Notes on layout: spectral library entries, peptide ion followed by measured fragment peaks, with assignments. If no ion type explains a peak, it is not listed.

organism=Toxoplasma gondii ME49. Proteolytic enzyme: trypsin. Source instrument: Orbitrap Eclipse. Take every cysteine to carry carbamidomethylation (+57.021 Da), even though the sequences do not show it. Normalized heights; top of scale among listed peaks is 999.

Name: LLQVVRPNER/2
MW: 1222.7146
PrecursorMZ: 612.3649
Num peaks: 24
86.096 411 immonium L/I
101.070 303 immonium Q
102.054 112 immonium E
112.087 161 immonium R-NH3
158.092 95 y1-NH3+
175.119 999 y1+
199.180 575 a2+
227.176 227 b2+
242.150 127 internal-LQ
355.235 429 b3+
454.306 204 b4+
499.282 247 y8++
515.257 629 y4+
555.825 192 y9++
603.356 175 precursor-H2O++
603.856 239 precursor-NH3++
654.334 355 y5-NH3+
709.470 215 b6+
753.402 783 y6-NH3+
852.469 765 y7-NH3+
980.524 634 y8-NH3+
1021.615 380 a9+
1049.608 614 b9+
1093.617 185 y9-NH3+
Probability: 0.99